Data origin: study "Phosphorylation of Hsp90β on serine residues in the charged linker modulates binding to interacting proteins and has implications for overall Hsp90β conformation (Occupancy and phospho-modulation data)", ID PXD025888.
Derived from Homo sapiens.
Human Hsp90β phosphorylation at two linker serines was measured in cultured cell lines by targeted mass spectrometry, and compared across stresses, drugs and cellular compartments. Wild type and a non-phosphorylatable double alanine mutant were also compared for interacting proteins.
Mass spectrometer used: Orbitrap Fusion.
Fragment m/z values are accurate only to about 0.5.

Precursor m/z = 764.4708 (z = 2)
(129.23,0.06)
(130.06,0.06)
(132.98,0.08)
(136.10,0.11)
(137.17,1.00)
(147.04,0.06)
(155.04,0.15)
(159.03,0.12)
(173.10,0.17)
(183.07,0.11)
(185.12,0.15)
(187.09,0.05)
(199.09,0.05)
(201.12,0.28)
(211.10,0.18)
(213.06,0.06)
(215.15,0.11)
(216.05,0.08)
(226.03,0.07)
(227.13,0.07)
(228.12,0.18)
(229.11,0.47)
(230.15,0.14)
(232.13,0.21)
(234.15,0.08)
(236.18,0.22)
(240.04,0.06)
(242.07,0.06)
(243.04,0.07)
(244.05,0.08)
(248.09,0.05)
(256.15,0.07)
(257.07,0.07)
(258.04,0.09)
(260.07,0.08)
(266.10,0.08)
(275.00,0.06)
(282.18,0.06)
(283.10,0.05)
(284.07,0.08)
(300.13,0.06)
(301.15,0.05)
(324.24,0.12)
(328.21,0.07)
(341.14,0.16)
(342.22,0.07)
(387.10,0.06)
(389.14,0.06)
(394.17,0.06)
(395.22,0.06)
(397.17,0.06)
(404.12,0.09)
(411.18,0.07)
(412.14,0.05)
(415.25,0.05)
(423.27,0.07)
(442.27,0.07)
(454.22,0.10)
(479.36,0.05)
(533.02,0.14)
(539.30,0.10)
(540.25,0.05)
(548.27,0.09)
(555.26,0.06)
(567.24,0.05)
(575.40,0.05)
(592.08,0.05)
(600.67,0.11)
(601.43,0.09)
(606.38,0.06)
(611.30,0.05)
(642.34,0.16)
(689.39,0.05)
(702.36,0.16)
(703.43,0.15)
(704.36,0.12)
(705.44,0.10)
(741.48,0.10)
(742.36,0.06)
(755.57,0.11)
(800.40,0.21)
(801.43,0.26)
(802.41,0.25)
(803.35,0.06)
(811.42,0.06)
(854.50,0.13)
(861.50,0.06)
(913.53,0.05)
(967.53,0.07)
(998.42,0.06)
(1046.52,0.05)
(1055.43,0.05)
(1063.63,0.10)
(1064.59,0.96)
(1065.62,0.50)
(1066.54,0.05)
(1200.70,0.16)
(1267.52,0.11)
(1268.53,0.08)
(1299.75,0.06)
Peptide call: EVVK[+8.0142]PLLVSTLGEK[+8.0142] (confidence 0.99)
Modifications: a heavy SILAC label on K4 and a heavy SILAC label on K14
Elemental formula: C57[13C]12H122N12[15N]4O21
Calculated monoisotopic mass: 1526.9254 Da
Mass error: +1.0 ppm
Intensity explained: 43%
Cleavages seen: 12 of 13
Neutral mass: 1526.927 Da
Stretches of unproven order: E1-V2
Labelled peaks: 155.04 = y1 | 284.07 = y2 | 341.14 = y3 | 454.22 = y4 | 555.26 = y5 | 642.34 = y6 | 741.48 = y7 | 854.50 = y8 | 967.53 = y9 | 1064.59 = y10 | 533.02 = y10++ | 1200.70 = y11 | 1299.75 = y12 | 229.11 = b2 | 328.21 = b3 | 137.17 = y1-H2O | 266.10 = y2-H2O | 211.10 = b2-H2O | 201.12 = a2 | 300.13 = a3 | 755.57 = parent-H2O++ | 742.36 = y7 isotope | 1065.62 = y10 isotope